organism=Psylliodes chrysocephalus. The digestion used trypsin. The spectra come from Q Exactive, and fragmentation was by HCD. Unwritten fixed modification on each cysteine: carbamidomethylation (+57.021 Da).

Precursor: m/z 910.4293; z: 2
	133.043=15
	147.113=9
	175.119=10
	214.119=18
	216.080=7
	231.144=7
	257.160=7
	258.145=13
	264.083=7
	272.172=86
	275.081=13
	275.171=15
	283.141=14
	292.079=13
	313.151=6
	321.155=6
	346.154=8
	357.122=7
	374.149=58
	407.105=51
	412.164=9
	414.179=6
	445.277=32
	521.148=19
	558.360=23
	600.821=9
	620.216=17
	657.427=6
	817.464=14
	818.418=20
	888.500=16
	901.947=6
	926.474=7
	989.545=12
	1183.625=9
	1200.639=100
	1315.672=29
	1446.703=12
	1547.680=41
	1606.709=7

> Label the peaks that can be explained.
133.043: imm(C(cam)) | 147.113: y1 | 214.119: b2 | 257.160: y2-H2O | 258.145: y2-NH3 | 264.083: int(CM-CO) | 275.081: int(NC) | 275.171: y2 | 292.079: int(CM) | 313.151: int(PNT) | 346.154: a3 | 357.122: b3-NH3 | 374.149: b3 | 407.105: int(CMD) | 445.277: y4 | 521.148: int(NCMD) | 558.360: y5 | 600.821: y11^2 | 620.216: b5 | 657.427: y6 | 817.464: y7 | 888.500: y8 | 989.545: y9 | 1183.625: y11-NH3 | 1200.639: y11 | 1315.672: y12 | 1446.703: y13

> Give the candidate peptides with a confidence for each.
VNCMDPNTACVLGIQK - 0.99